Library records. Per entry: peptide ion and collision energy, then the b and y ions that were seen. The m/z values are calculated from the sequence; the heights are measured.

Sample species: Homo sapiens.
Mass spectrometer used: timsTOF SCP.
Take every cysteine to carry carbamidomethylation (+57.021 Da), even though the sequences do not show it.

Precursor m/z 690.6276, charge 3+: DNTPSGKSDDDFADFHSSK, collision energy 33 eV
230.077; 90 "b_2"
321.177; 34 "y_3"
331.125; 100 "b_3"
458.236; 73 "y_4"
469.722; 80 "y_8^2+"
509.210; 78 "b_10^2+"
515.210; 79 "b_5"
527.235; 94 "y_9^2+"
566.723; 36 "b_11^2+"
605.304; 60 "y_5"
700.326; 90 "b_7"
720.331; 98 "y_6"
791.368; 50 "y_7"
821.853; 79 "y_15^2+"
870.379; 71 "y_16^2+"
920.903; 56 "y_17^2+"
938.437; 46 "y_8"
962.385; 42 "b_18^2+"
1017.412; 38 "b_10"
1053.464; 29 "y_9"
1132.439; 48 "b_11"
1168.491; 70 "y_10"

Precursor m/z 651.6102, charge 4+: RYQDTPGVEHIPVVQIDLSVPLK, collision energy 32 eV
357.250; 94 "y_3"
543.350; 90 "y_5"
563.257; 100 "b_4"
592.278; 79 "b_10^2+"
648.820; 82 "b_11^2+"
656.434; 77 "y_6"
664.305; 60 "b_5"
746.881; 99 "b_13^2+"
771.461; 88 "y_7"
796.415; 88 "b_14^2+"
818.379; 46 "b_7"
884.545; 79 "y_8"
974.500; 39 "b_17^2+"
1046.490; 43 "b_9"

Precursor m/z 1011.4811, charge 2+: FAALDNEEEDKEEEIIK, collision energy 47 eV
290.150; 96 "b_3"
502.324; 75 "y_4"
518.261; 100 "b_5"
631.366; 53 "y_5"
632.304; 72 "b_6"
760.409; 61 "y_6"
761.346; 70 "b_7"
888.504; 33 "y_7"

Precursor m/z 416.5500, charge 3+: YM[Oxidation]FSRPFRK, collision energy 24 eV
311.106; 45 "b_2"
352.222; 47 "y_5^2+"
395.738; 54 "y_6^2+"
469.272; 82 "y_7^2+"
542.790; 100 "y_8^2+"
547.335; 38 "y_4"

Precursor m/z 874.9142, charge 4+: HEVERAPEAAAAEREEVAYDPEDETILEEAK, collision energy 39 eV
476.235; 20 "y_4"
589.319; 57 "y_5"
637.312; 81 "y_11^2+"
803.451; 63 "y_7"
1055.003; 100 "b_19^2+"
1112.517; 78 "b_20^2+"

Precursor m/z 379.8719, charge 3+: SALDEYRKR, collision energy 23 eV
303.214; 30 "y_2"
311.693; 32 "y_4^2+"
376.214; 7 "y_5^2+"
433.728; 47 "y_6^2+"
482.248; 34 "b_8^2+"
490.270; 100 "y_7^2+"
525.788; 96 "y_8^2+"
751.421; 22 "y_5"

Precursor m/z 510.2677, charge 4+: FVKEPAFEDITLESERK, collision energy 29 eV
260.148; 45 "y_4^2+"
301.171; 69 "b_5^2+"
303.214; 60 "y_2"
375.239; 45 "b_3"
381.211; 34 "y_6^2+"
410.224; 48 "b_7^2+"
431.735; 42 "y_7^2+"
432.257; 47 "y_3"
474.745; 16 "b_8^2+"
488.277; 24 "y_8^2+"
504.282; 100 "b_4"
519.289; 85 "y_4"
545.791; 41 "y_9^2+"
601.334; 33 "b_5"
610.312; 20 "y_10^2+"
639.324; 29 "b_11^2+"
648.331; 97 "y_5"
672.372; 25 "b_6"
683.846; 74 "y_11^2+"
719.365; 31 "y_12^2+"
761.415; 69 "y_6"
767.891; 33 "y_13^2+"
819.440; 42 "b_7"
862.463; 65 "y_7"
975.547; 20 "y_8"
1063.510; 14 "b_9"
1090.574; 3 "y_9"

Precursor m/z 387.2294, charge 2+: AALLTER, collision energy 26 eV
256.166; 29 "b_3"
304.162; 42 "y_2"
405.209; 88 "y_3"
518.293; 100 "y_4"
631.377; 96 "y_5"
702.414; 26 "y_6"

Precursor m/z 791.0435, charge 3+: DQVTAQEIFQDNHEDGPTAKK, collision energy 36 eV
244.093; 29 "b_2"
275.208; 7 "y_2"
343.161; 57 "b_3"
346.245; 9 "y_3"
444.209; 23 "b_4"
491.751; 19 "y_9^2+"
515.246; 11 "b_5"
544.345; 16 "y_5"
601.367; 27 "y_6"
606.286; 21 "y_11^2+"
643.305; 15 "b_6"
670.315; 19 "y_12^2+"
716.394; 15 "y_7"
743.850; 20 "y_13^2+"
772.347; 12 "b_7"
800.392; 21 "y_14^2+"
845.436; 10 "y_8"
864.913; 8 "y_15^2+"
885.431; 18 "b_8"
928.942; 26 "y_16^2+"
964.461; 32 "y_17^2+"
1014.985; 100 "y_18^2+"
1064.519; 20 "y_19^2+"
1096.538; 12 "y_10"
1486.692; 2 "y_13"

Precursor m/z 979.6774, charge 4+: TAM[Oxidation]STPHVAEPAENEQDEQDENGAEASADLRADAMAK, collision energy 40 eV
320.127; 45 "b_3"
420.228; 42 "y_4"
438.242; 92 "y_8^2+"
508.207; 47 "b_5"
521.237; 62 "b_10^2+"
569.763; 70 "b_11^2+"
605.282; 90 "b_12^2+"
669.803; 44 "b_13^2+"
674.830; 71 "y_13^2+"
738.859; 40 "y_15^2+"
791.346; 76 "b_15^2+"
841.387; 40 "b_8"
855.375; 36 "b_16^2+"
860.402; 21 "y_17^2+"
912.889; 66 "b_17^2+"
917.915; 66 "y_18^2+"
977.410; 36 "b_18^2+"
981.945; 100 "y_19^2+"
990.504; 36 "y_9"
1041.439; 73 "b_19^2+"
1041.467; 45 "b_10"
1046.466; 64 "y_20^2+"
1103.979; 53 "y_21^2+"
1168.009; 70 "y_22^2+"
1209.557; 61 "b_12"
1232.530; 40 "y_23^2+"